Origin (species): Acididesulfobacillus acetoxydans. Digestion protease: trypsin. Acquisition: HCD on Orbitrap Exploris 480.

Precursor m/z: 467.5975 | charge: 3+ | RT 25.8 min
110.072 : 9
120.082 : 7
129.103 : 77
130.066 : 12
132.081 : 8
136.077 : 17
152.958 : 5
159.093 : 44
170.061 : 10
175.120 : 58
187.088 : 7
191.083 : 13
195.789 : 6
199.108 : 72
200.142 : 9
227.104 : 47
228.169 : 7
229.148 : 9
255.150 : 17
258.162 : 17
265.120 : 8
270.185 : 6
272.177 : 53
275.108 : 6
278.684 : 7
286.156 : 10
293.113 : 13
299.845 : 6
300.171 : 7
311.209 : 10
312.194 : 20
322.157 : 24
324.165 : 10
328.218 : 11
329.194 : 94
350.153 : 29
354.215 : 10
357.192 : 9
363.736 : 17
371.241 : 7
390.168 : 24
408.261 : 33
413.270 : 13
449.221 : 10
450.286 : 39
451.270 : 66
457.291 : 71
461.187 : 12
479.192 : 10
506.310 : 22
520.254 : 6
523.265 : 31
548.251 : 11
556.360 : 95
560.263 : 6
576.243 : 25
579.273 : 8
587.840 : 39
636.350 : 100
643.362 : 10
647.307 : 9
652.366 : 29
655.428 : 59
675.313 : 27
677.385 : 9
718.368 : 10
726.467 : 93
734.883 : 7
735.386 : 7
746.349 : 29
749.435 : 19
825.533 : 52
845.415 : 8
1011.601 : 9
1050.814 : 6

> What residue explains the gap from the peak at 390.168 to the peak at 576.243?
The distance between the peaks is 186.075, which fits the residue mass of tryptophan (W), 186.079.

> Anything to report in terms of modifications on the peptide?
No.

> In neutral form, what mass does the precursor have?
The value is 1399.771 Da, the product of (m/z − 1.00728) and 3.

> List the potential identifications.
PEYWVAVVKPGR, probability 99%

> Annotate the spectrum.
136.077: Imm-Y; 159.093: Imm-W; 175.120: y1; 199.108: a2; 227.104: b2; 229.148: y4²⁺; 258.162: WV-CO internal; 265.120: EY-CO internal; 270.185: VAV internal; 278.684: y5²⁺; 286.156: WV internal; 293.113: EY internal; 322.157: YW-CO internal; 328.218: y6²⁺; 329.194: y3; 350.153: YW internal; 357.192: WVA internal; 363.736: y7²⁺; 390.168: b3; 413.270: y8²⁺; 449.221: YWV internal; 457.291: y4; 461.187: EYW-H2O internal; 479.192: EYW internal; 506.310: y9²⁺; 520.254: YWVA internal; 548.251: a4; 556.360: y5; 576.243: b4; 587.840: y10²⁺; 643.362: y11-H2O²⁺; 652.366: y11²⁺; 655.428: y6; 675.313: b5; 726.467: y7; 746.349: b6; 825.533: y8; 845.415: b7; 1011.601: y9

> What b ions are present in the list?
b2, b3, b4, b5, b6 and b7.

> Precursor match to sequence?
The theoretical m/z is 467.5943, which gives an error of +6.7 ppm.

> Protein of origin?
Large ribosomal subunit protein uL16 (rplP, A0A8S0W1Z0), residues 90 to 101.